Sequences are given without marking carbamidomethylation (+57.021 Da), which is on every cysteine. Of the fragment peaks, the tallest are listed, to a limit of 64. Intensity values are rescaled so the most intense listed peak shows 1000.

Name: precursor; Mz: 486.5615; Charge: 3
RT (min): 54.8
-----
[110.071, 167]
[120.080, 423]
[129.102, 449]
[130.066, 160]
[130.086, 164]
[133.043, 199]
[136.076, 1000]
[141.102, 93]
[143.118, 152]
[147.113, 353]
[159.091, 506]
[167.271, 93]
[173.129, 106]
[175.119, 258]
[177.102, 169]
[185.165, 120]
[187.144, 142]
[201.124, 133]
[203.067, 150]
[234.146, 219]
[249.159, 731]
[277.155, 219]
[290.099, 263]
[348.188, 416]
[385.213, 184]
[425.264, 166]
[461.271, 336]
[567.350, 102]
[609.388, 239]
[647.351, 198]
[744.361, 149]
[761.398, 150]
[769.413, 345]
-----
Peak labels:
  147.113 y1
  234.146 y2
  348.188 y3
  461.271 y4
  647.351 y5
  761.398 y6
  277.155 b2
  129.102 y1-18
  130.086 y1-17
  744.361 y6-17
  249.159 a2
  173.129 int IS-28
  201.124 int IS
  203.067 int SD
  290.099 int SDS
  136.076 imm(Y)
  159.091 imm(W)
Best match: YISDSMNWLNSK (confidence 99%)
Chemical formula: C64H96N16O21S
Mass error: -2.1 ppm
Intensity explained: 65%
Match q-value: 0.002
Taxon: Mus musculus
Neutral mass: 1456.663 Da

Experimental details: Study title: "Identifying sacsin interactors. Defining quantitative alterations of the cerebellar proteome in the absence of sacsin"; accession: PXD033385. Species listed for the study: Homo sapiens and Mus musculus. The sample: strain: C57BL/6; material: cerebellum; genotype: wild type; extract: whole tissue lysate (8 M urea); method: Orbitrap Exploris 480. Digest: trypsin. For these spectra the fragmentation method was HCD.